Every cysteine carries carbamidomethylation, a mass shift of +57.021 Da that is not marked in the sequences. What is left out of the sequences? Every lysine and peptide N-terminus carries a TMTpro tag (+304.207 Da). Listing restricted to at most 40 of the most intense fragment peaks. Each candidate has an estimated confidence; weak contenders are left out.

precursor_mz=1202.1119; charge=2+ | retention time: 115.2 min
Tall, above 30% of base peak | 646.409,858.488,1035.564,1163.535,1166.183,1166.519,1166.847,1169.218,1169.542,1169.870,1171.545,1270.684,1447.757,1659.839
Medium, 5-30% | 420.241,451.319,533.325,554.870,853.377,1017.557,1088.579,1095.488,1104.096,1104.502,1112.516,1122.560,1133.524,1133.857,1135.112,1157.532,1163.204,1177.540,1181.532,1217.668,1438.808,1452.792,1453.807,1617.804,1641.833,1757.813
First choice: DLLPDTELS(ph)PGTEEAK
Confidence: 90%
Also possible: n/a
Mods: phosphorylation on S9
Theoretical neutral mass: 2402.2115 Da
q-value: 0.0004
Protein match: Fanconi anemia group J protein homolog (Brip1, Q5SXJ3)
Protein's organism: Mus musculus
Labelled peaks: 420.241 [b1], 451.319 [y1], 533.325 [b2], 646.409 [b3], 858.488 [b5], 1017.557 [y7-H2O], 1035.564 [y7], 1088.579 [b7], 1217.668 [y9-H3PO4], 1270.684 [b9-H3PO4], 1447.757 [y11-H3PO4], 1659.839 [y13-H3PO4], 1757.813 [y13]

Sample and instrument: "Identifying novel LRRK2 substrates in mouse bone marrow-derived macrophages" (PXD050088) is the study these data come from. Taxonomy: Mus musculus. Cells lysed in urea buffer, reduced, alkylated, digested with LysC and trypsin, TMTpro 16-plex labelled and pooled. Phosphopeptides enriched by sequential metal oxide affinity chromatography (SMOAC), basic reversed-phase fractionated, analysed on an Orbitrap Eclipse with HCD MS2 or SPS MS3. Digestion was done with trypsin. For these measurements the instrument was Orbitrap Eclipse and fragmentation was done by CID.